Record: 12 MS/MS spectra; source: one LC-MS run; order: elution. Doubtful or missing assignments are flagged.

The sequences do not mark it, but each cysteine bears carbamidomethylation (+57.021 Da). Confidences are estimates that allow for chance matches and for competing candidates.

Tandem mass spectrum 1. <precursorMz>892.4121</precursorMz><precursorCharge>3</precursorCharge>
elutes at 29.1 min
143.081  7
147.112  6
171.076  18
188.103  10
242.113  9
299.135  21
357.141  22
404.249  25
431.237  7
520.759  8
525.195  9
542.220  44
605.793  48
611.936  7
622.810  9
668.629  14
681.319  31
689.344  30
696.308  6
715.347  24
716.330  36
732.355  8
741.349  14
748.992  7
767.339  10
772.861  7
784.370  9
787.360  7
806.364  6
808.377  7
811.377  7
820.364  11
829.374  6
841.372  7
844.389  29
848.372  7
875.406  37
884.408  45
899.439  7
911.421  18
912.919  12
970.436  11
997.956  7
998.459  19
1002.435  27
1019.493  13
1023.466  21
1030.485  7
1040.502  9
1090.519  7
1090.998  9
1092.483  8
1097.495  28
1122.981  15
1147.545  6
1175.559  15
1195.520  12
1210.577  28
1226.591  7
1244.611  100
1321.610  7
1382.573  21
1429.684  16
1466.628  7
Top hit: GDP[Oxidation]GPAGLP[Oxidation]GSQGAP[Oxidation]GTP[Oxidation]GPVGAP[Oxidation]GDAGQR - 35%
Assignments:
m/z 242.113: internal GAP[Oxidation]
m/z 299.135: internal GAP[Oxidation]G
m/z 357.141: internal AP[Oxidation]GD
m/z 431.237: y4
m/z 520.759: y11^2
m/z 542.220: internal P[Oxidation]GDAGQ
m/z 605.793: y13^2
m/z 681.319: b8
m/z 716.330: y7
m/z 741.349: y16^2
m/z 787.360: y8
m/z 844.389: y9
m/z 912.919: y20^2
m/z 997.956: y22^2
m/z 1040.502: y11
m/z 1210.577: y13

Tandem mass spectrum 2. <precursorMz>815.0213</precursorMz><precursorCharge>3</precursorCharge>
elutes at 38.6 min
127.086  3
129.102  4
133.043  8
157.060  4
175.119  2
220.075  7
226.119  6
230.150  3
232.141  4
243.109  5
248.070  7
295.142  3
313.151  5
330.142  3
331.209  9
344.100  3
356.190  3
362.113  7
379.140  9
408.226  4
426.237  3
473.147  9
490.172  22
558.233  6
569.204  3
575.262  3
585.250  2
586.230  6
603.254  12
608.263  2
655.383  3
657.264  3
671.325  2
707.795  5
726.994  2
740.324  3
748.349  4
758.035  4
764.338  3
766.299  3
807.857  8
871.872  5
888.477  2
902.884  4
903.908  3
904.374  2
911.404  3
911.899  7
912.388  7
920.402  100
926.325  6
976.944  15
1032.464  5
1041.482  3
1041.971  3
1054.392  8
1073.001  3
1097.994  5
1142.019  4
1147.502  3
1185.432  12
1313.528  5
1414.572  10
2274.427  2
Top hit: CSNQLPQSITKMQCCCDVGR as its M+1 isotope - 99%
Monoisotopic mass: 2441.0378 Da
Explained intensity: 79%
Order not fixed by the main ion series: C1-S2, C15-D17
Assignments:
m/z 133.043: a1
m/z 175.119: y1
m/z 220.075: a2
m/z 226.119: internal PQ
m/z 230.150: internal TK
m/z 232.141: y2
m/z 243.109: internal NQ
m/z 248.070: b2
m/z 295.142: internal PQS-H2O
m/z 313.151: internal PQS
m/z 330.142: internal SNQ
m/z 331.209: y3
m/z 344.100: b3-H2O
m/z 362.113: b3
m/z 426.237: internal LPQS
m/z 473.147: b4-NH3
m/z 490.172: b4
m/z 575.262: a5
m/z 585.250: b5-H2O
m/z 586.230: b5-NH3
m/z 603.254: b5
m/z 655.383: internal PQSITK
m/z 657.264: y10^2
m/z 707.795: y11^2
m/z 764.338: y12^2
m/z 766.299: y6
m/z 807.857: y13^2
m/z 871.872: y14^2
m/z 911.404: y15-H2O^2
m/z 911.899: y15-NH3^2
m/z 920.402: y15^2
m/z 926.325: y7
m/z 976.944: y16^2
m/z 1032.464: y17-NH3^2
m/z 1054.392: y8
m/z 1097.994: y18^2
m/z 1185.432: y9
m/z 1313.528: y10
m/z 1414.572: y11

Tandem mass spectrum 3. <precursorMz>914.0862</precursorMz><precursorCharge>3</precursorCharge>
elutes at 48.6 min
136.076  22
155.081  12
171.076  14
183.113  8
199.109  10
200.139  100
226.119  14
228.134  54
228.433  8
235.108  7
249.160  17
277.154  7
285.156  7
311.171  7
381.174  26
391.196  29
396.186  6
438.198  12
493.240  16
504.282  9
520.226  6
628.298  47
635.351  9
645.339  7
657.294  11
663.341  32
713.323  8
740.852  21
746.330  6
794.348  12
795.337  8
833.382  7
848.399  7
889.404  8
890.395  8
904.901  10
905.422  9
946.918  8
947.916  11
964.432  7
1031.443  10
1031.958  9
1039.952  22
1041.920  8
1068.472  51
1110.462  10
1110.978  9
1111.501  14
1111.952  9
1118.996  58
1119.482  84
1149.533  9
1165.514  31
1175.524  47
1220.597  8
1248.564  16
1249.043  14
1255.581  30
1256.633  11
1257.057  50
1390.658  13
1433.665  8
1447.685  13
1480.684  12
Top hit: NIYLTGWDESQANHFAVHHDEEK - 99%
Monoisotopic mass: 2739.2314 Da
Explained intensity: 50%
Order not fixed by the main ion series: N1-I2, E9-Q11, A12-N13, A16-V17, D20-K23
Assignments:
m/z 136.076: imm Y
m/z 200.139: a2
m/z 228.134: b2
m/z 249.160: internal IY-CO
m/z 277.154: internal IY
m/z 391.196: b3
m/z 438.198: y7-H2O^2
m/z 504.282: b4
m/z 520.226: y4
m/z 657.294: y5
m/z 794.348: y6
m/z 889.404: y15^2
m/z 946.918: y16^2
m/z 964.432: y8
m/z 1031.443: y17-NH3^2
m/z 1039.952: y17^2
m/z 1068.472: y18^2
m/z 1110.462: y19-NH3^2
m/z 1111.501: y9
m/z 1118.996: y19^2
m/z 1175.524: y20^2
m/z 1248.564: y10
m/z 1257.057: y21^2
m/z 1433.665: y12

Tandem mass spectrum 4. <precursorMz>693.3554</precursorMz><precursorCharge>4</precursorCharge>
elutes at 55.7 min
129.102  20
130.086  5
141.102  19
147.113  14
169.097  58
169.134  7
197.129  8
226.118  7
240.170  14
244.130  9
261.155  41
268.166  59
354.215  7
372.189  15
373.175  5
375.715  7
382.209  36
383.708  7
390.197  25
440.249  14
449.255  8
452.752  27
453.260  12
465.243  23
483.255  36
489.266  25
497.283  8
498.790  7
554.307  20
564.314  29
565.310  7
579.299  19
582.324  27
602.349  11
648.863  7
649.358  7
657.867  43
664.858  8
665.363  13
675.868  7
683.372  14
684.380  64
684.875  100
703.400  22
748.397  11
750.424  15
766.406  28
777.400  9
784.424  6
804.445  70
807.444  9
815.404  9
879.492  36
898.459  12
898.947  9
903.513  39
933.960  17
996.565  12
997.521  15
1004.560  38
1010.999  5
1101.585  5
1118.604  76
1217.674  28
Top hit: GHNGLQGLP[Oxidation]GLAGLHGDQGAPGPVGPAGPR - 40%
Assignments:
m/z 375.715: y8^2
m/z 452.752: y10^2
m/z 497.283: y5
m/z 554.307: y6
m/z 748.397: b16^2
m/z 750.424: y8
m/z 777.400: b8
m/z 807.444: y9
m/z 898.459: b19^2
m/z 933.960: b20^2
m/z 997.521: y22^2
m/z 1010.999: b22^2

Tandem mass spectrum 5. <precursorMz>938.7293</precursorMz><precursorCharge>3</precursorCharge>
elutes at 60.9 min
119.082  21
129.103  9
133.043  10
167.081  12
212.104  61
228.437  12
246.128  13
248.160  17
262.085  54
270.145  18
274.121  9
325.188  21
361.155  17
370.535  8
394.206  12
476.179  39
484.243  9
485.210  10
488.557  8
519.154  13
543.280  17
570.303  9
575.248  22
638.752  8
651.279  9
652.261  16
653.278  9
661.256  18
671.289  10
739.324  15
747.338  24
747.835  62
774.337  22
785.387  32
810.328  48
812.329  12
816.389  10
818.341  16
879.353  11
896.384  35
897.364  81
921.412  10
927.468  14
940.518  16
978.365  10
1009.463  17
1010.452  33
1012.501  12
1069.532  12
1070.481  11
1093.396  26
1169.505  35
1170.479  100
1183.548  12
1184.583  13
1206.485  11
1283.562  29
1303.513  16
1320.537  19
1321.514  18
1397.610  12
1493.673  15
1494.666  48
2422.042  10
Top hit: TCVDVNECDLNPNICLSGTCEN[Deamidated]TK - 95%
Monoisotopic mass: 2813.1612 Da
Explained intensity: 63%
Order not fixed by the main ion series: T1-C2, N6-E7, G18-T19, C20-N22, T23-K24
Assignments:
m/z 129.103: y1-H2O
m/z 133.043: imm C(cam)
m/z 212.104: internal NP
m/z 246.128: internal IC-CO
m/z 248.160: y2
m/z 262.085: b2
m/z 274.121: internal IC
m/z 325.188: internal LNP
m/z 361.155: b3
m/z 476.179: b4
m/z 519.154: internal NECD
m/z 575.248: b5
m/z 652.261: y5
m/z 671.289: b6-H2O
m/z 739.324: y13-NH3^2
m/z 747.835: y13^2
m/z 810.328: y7
m/z 818.341: b7
m/z 879.353: y8-H2O
m/z 897.364: y8
m/z 978.365: b8
m/z 1010.452: y9
m/z 1093.396: b9
m/z 1170.479: y10
m/z 1206.485: b10
m/z 1283.562: y11
m/z 1303.513: b11-NH3
m/z 1320.537: b11
m/z 1397.610: y12
m/z 1494.666: y13

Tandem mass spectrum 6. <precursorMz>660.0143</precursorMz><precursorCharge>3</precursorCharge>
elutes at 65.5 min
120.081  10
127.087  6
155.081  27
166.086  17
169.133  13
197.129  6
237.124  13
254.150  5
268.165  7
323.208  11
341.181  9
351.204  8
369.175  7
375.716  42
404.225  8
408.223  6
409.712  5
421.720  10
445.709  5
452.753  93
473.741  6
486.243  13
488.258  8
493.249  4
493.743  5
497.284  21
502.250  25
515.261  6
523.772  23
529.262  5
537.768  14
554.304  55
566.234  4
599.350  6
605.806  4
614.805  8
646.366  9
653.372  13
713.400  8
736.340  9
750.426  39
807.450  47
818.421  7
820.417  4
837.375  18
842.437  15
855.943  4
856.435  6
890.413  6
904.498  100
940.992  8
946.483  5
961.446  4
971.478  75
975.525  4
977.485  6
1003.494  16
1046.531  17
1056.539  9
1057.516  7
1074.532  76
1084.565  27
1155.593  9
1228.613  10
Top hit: PGLAGLHGDQGAPGPVGPAGPR - 99%
Monoisotopic mass: 1977.0181 Da
Explained intensity: 69%
Order not fixed by the main ion series: G5-H7, G8-D9, P18-R22
Assignments:
m/z 127.087: a2
m/z 155.081: b2
m/z 169.133: internal PV-CO
m/z 197.129: internal PV
m/z 254.150: internal GPV
m/z 268.165: b3
m/z 351.204: internal PGPV
m/z 375.716: y8^2
m/z 404.225: y9^2
m/z 408.223: internal PGPVG
m/z 409.712: b9^2
m/z 452.753: y10^2
m/z 473.741: b10^2
m/z 493.249: b11-H2O^2
m/z 493.743: b11-NH3^2
m/z 497.284: y5
m/z 502.250: b11^2
m/z 529.262: b12-NH3^2
m/z 537.768: b12^2
m/z 554.304: y6
m/z 605.806: b14-H2O^2
m/z 614.805: b14^2
m/z 646.366: b7
m/z 653.372: y7
m/z 750.426: y8
m/z 807.450: y9
m/z 818.421: b9
m/z 820.417: y18^2
m/z 855.943: y19^2
m/z 904.498: y10
m/z 940.992: y21^2
m/z 946.483: b10
m/z 975.525: y11
m/z 1003.494: b11
m/z 1046.531: a12
m/z 1057.516: b12-NH3
m/z 1074.532: b12
m/z 1228.613: b14

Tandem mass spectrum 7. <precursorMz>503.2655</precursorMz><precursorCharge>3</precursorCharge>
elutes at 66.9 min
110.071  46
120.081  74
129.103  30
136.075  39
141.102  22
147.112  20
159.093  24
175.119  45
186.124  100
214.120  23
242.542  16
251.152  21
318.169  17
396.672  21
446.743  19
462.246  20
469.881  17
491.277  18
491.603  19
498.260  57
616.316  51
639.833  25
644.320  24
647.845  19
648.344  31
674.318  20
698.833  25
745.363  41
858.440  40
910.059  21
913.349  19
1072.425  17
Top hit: NVWLHLEGPGVMR - 99%
Monoisotopic mass: 1506.7766 Da
Explained intensity: 55%
Order not fixed by the main ion series: N1-V2, W3-L4, G8-P9, G10-M12
Assignments:
m/z 110.071: imm H
m/z 159.093: imm W
m/z 175.119: y1
m/z 186.124: a2
m/z 214.120: b2
m/z 251.152: internal LH
m/z 446.743: b7^2
m/z 462.246: y4
m/z 498.260: y9^2
m/z 616.316: y6
m/z 647.845: y11^2
m/z 648.344: y11^2 isotope
m/z 745.363: y7
m/z 858.440: y8

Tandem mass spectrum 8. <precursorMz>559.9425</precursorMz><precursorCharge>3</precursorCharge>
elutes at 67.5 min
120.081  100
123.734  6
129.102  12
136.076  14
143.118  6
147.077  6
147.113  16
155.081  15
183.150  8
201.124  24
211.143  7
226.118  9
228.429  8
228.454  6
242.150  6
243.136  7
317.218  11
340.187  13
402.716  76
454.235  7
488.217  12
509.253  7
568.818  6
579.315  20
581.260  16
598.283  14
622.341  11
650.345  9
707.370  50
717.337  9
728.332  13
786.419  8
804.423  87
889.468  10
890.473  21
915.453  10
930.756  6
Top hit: PLENSGFEPGAFDGLK - 99%
Monoisotopic mass: 1676.8046 Da
Explained intensity: 77%
Order not fixed by the main ion series: P1-L2, S5-G6, F7-E8, F12-D13, G14-L15
Assignments:
m/z 120.081: imm F
m/z 129.102: y1-H2O
m/z 147.113: y1
m/z 155.081: internal PG
m/z 183.150: a2
m/z 211.143: b2
m/z 226.118: internal PGA
m/z 317.218: y3
m/z 340.187: b3
m/z 402.716: y8^2
m/z 454.235: b4
m/z 488.217: internal PGAFD
m/z 579.315: y5
m/z 581.260: b6-NH3
m/z 598.283: b6
m/z 650.345: y6
m/z 707.370: y7
m/z 728.332: b7-NH3
m/z 786.419: y8-H2O
m/z 804.423: y8
m/z 915.453: y9-H2O

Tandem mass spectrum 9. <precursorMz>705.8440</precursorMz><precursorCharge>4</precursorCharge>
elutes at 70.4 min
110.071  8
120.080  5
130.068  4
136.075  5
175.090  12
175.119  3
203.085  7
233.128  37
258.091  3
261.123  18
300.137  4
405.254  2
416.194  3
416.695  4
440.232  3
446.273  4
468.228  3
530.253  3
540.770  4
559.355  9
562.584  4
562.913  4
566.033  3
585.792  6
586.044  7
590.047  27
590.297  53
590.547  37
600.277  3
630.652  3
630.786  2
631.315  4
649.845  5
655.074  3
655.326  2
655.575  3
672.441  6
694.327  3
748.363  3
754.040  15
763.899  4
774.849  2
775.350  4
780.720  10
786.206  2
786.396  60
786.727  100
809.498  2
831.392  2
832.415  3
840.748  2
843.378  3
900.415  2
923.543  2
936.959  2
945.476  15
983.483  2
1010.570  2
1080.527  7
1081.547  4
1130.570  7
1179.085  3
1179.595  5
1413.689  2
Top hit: MAPYPPCIPEHLDSNSSNHLLTGLR as its M+1 isotope - 99%
Monoisotopic mass: 2818.3531 Da
Explained intensity: 52%
Order not fixed by the main ion series: M1-A2, P6-I8, P9-H11, L12-D13, S14-S16, T22-L24
Assignments:
m/z 110.071: imm H
m/z 136.075: imm Y
m/z 175.090: a2
m/z 175.119: y1
m/z 203.085: b2
m/z 300.137: b3
m/z 405.254: y7^2
m/z 446.273: y4
m/z 468.228: internal PPCI
m/z 559.355: y5
m/z 630.652: y17^3
m/z 649.845: y12^2
m/z 655.074: y23^4
m/z 655.326: y23^4 isotope
m/z 655.575: y23^4 2nd isotope
m/z 672.441: y6
m/z 694.327: internal PPCIPE
m/z 754.040: y20^3
m/z 763.899: y14^2
m/z 786.396: y21^3
m/z 786.727: y21^3 isotope
m/z 809.498: y7
m/z 840.748: y22^3
m/z 923.543: y8
m/z 936.959: y17-NH3^2
m/z 945.476: y17^2
m/z 1010.570: y9
m/z 1130.570: y20^2
m/z 1179.085: y21^2
m/z 1179.595: y21^2 isotope

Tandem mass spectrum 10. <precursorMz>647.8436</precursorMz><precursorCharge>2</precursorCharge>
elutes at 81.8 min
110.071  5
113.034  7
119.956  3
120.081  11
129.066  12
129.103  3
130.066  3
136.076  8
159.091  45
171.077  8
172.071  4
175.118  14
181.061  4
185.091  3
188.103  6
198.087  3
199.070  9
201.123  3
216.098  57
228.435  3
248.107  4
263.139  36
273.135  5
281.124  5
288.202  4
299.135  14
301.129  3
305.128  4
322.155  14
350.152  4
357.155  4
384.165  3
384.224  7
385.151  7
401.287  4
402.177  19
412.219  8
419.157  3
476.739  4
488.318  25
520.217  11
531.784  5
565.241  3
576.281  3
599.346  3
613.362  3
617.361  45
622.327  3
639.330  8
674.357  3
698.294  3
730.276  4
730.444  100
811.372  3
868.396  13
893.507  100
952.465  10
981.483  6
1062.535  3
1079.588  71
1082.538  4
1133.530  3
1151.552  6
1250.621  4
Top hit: TNWYLESLLR - 99%
Monoisotopic mass: 1293.6717 Da
Explained intensity: 71%
Order not fixed by the main ion series: T1-N2
Assignments:
m/z 136.076: imm Y
m/z 159.091: imm W
m/z 175.118: y1
m/z 188.103: a2
m/z 198.087: b2-H2O
m/z 199.070: b2-NH3
m/z 201.123: internal SL
m/z 216.098: b2
m/z 273.135: internal NW-CO
m/z 288.202: y2
m/z 301.129: internal NW
m/z 322.155: internal WY-CO
m/z 350.152: internal WY
m/z 384.165: b3-H2O
m/z 385.151: b3-NH3
m/z 401.287: y3
m/z 402.177: b3
m/z 488.318: y4
m/z 531.784: y8-NH3^2
m/z 565.241: b4
m/z 599.346: y5-H2O
m/z 617.361: y5
m/z 639.330: p-NH3^2
m/z 730.444: y6
m/z 893.507: y7
m/z 1079.588: y8

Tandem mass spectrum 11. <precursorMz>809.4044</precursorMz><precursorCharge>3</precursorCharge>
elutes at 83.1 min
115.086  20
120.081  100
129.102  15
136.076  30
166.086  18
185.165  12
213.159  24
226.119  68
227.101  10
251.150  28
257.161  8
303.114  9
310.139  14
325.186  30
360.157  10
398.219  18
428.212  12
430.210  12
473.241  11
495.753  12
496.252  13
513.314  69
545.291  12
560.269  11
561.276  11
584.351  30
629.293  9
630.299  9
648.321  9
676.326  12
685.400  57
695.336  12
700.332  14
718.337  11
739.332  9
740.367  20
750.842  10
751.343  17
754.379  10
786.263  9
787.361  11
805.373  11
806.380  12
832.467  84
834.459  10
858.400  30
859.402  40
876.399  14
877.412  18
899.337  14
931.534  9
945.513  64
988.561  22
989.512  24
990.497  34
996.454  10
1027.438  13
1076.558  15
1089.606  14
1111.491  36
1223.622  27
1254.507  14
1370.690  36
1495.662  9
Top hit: VLLN[Deamidated]DGGYYDPETGVFTAPLAGR - 70%; alternatively VLLNDGGYYDPETGVFTAPLAGR as its M+1 isotope - 10%
Deamidation and a 13C precursor both add about 1 Da.
Assignments for the first candidate:
m/z 120.081: imm F
m/z 136.076: imm Y
m/z 185.165: a2
m/z 213.159: b2
m/z 257.161: y5^2
m/z 513.314: y5
m/z 584.351: y6
m/z 685.400: y7
m/z 832.467: y8
m/z 931.534: y9
m/z 988.561: y10
m/z 1089.606: y11
m/z 1111.491: b10
m/z 1495.662: b14

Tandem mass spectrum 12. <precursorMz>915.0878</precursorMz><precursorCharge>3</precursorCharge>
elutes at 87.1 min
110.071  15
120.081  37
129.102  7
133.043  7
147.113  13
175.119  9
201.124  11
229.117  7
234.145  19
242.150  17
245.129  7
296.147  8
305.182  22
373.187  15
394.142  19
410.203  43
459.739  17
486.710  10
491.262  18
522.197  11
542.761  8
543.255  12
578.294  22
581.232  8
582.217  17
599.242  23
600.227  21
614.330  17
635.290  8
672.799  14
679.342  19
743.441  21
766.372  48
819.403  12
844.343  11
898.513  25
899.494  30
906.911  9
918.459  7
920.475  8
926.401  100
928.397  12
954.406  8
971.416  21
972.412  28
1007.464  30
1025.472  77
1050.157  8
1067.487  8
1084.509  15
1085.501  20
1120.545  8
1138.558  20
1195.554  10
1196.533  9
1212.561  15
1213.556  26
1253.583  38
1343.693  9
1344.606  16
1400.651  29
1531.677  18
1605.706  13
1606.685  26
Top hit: GPN[Deamidated]GNSAPFQLQMFDIVCSTSWASK - 70%; alternatively GPNGN[Deamidated]SAPFQLQMFDIVCSTSWASK - 20%
The peaks do not settle the modification site.
Assignments for the first candidate:
m/z 120.081: imm F
m/z 129.102: y1-H2O
m/z 133.043: imm C(cam)
m/z 147.113: y1
m/z 201.124: internal DI-CO
m/z 229.117: internal DI
m/z 234.145: y2
m/z 242.150: internal QL
m/z 245.129: internal PF
m/z 305.182: y3
m/z 373.187: internal PFQ
m/z 394.142: internal MFD
m/z 491.262: y4
m/z 578.294: y5
m/z 581.232: b7-H2O
m/z 582.217: b7-NH3
m/z 599.242: b7
m/z 614.330: internal PFQLQ
m/z 679.342: y6
m/z 766.372: y7
m/z 926.401: y8
m/z 971.416: b10
m/z 1007.464: y9-H2O
m/z 1025.472: y9
m/z 1067.487: b11-NH3
m/z 1084.509: b11
m/z 1120.545: y10-H2O
m/z 1138.558: y10
m/z 1212.561: b12
m/z 1253.583: y11
m/z 1400.651: y12
m/z 1605.706: b15

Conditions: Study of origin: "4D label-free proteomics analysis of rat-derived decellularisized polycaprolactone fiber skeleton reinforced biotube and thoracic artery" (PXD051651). Species of origin: Rattus norvegicus. Sample details: material: decellularized polycaprolactone fiber reinforced biotube. Cleavage enzyme: trypsin. Instrument and fragmentation method: Orbitrap Fusion, HCD.